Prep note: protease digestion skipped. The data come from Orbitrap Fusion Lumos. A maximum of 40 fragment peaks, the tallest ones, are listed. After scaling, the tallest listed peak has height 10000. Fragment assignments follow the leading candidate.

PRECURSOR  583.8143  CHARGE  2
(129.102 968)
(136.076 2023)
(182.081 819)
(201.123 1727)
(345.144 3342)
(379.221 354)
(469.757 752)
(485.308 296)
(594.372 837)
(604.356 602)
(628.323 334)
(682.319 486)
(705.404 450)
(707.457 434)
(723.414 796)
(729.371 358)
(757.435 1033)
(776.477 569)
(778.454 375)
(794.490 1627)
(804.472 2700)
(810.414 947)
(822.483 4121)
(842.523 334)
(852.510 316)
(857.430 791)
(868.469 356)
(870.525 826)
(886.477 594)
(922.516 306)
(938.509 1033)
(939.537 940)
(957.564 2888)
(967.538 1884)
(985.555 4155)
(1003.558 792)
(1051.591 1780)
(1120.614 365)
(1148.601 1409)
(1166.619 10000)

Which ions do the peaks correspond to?
- 182.081: y1
- 345.144: y2
- 682.319: y5
- 810.414: y6
- 938.509: y7
- 469.757: y7++
- 1051.591: y8
- 485.308: b4
- 723.414: b6
- 822.483: b7
- 985.555: b8
- 604.356: b5-H2O
- 705.404: b6-H2O
- 804.472: b7-H2O
- 967.538: b8-H2O
- 201.123: a2
- 794.490: a7
- 1166.619: parent
- 136.076: imm Y

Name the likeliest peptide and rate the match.
DLKKHTVYY, 0.99

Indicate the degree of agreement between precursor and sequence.
Expected m/z 583.8139; deviation +0.8 ppm.

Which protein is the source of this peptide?
Ubiquitin-protein ligase E3B (UBE3B, Q7Z3V4, Homo sapiens), residues 935 to 943.